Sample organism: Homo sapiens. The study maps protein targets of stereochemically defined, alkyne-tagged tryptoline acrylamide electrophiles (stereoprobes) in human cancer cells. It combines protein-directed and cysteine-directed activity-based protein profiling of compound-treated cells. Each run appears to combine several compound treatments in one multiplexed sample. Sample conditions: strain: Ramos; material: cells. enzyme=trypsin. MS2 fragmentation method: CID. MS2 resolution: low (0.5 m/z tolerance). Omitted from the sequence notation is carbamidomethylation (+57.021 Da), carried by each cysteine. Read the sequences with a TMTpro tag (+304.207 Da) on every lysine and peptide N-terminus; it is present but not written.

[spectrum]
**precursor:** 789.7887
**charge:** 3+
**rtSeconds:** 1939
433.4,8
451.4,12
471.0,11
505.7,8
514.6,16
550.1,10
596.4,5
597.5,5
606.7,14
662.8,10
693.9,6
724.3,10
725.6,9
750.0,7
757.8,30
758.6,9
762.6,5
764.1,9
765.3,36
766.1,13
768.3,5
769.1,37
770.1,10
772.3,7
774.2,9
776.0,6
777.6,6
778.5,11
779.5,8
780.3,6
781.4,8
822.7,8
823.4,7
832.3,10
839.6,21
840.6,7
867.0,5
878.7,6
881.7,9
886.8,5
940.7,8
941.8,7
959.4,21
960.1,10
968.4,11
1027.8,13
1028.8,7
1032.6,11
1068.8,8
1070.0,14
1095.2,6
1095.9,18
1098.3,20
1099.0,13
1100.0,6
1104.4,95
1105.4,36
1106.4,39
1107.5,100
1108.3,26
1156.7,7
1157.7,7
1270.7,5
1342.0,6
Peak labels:
  451.4 y_1 +K
  940.7 y_3 +GK
  471.0 y_3++
  1027.8 y_4 +S
  550.1 y_5++ +A
  606.7 y_6++ +I
  765.3 y_9++ +STE
  886.8 y_11++ +QD
  968.4 y_12++ +Y
  596.4 b_2 +QY
  724.3 b_3 +Q
  839.6 b_4 +D
  1156.7 b_7 +STE
  597.5 y_6-H2O++
  514.6 b_6++ or y_4++
  959.4 b_12++ or y_12-H2O++
  840.6 b_4 isotope
  1028.8 y_4 isotope
  1157.7 b_7 isotope
Peptide call: QYQDSTEIASGKK 0.99
Error: +7.6 ppm
Matched intensity: 25%
Bonds covered: 9 of 12
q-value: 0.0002
Species: Homo sapiens
Measured neutral mass: 2366.344 Da
Residues whose order the peaks leave open: S5-E7, G11-K12